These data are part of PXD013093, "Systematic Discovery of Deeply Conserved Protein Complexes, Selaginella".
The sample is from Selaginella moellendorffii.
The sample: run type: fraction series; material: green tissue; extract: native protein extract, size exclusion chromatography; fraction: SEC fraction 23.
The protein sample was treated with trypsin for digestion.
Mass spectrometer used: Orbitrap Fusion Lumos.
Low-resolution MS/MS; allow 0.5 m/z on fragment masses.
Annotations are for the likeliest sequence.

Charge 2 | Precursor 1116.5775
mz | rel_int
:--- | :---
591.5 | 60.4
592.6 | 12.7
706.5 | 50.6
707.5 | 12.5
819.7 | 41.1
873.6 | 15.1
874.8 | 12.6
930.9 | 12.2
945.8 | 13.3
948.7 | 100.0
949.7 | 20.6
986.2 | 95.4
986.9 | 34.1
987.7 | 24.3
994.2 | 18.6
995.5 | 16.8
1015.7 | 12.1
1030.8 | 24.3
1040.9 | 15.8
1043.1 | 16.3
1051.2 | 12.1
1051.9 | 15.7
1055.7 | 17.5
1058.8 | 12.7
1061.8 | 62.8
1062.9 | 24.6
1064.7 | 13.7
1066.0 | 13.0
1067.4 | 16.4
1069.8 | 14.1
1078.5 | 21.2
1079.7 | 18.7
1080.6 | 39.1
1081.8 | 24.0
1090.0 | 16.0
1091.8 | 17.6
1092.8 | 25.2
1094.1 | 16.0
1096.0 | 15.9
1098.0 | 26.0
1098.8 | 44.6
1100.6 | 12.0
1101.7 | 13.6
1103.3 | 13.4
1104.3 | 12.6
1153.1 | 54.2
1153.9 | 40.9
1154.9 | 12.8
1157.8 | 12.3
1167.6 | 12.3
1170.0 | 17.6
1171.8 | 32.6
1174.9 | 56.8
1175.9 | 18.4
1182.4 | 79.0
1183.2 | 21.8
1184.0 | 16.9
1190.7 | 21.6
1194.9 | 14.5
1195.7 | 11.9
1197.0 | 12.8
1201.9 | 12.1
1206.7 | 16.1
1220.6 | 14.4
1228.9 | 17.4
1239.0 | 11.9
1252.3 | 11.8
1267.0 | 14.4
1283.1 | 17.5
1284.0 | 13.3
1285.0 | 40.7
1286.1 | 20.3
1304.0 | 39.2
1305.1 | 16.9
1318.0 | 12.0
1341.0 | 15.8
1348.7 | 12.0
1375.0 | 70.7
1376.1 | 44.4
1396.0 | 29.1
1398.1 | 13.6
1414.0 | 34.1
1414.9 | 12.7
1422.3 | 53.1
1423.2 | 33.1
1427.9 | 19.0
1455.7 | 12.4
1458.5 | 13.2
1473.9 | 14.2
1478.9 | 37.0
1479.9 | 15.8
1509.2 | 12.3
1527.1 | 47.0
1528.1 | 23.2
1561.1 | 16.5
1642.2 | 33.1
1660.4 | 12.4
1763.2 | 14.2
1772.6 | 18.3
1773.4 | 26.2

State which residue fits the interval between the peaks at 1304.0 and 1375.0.
The observed gap, 71.0, agrees with the residue mass of alanine (A), 71.0.

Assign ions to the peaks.
- 591.5: y5
- 592.6: y5 isotope
- 706.5: y6
- 707.5: y6 isotope
- 819.7: y7
- 948.7: y8
- 949.7: y8 isotope
- 1058.8: b10
- 1061.8: y9
- 1062.9: y9 isotope
- 1171.8: b11
- 1174.9: y10
- 1175.9: y10 isotope
- 1267.0: b12-H2O
- 1285.0: b12
- 1286.1: b12 isotope
- 1304.0: y11
- 1305.1: y11 isotope
- 1375.0: y12
- 1376.1: y12 isotope
- 1396.0: b13-H2O
- 1414.0: b13
- 1414.9: b13 isotope
- 1527.1: b14
- 1528.1: b14 isotope
- 1561.1: y14
- 1642.2: b15
- 1763.2: y16

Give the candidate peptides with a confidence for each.
  LVAWSDSVAELLELDPAEFK - 0.99

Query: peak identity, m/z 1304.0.
mz=1304.0; ion=y11; description=the last 11 residues (ELLELDPAEFK), charge 1+

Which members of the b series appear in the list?
b10, b11, b12, b13, b14 and b15.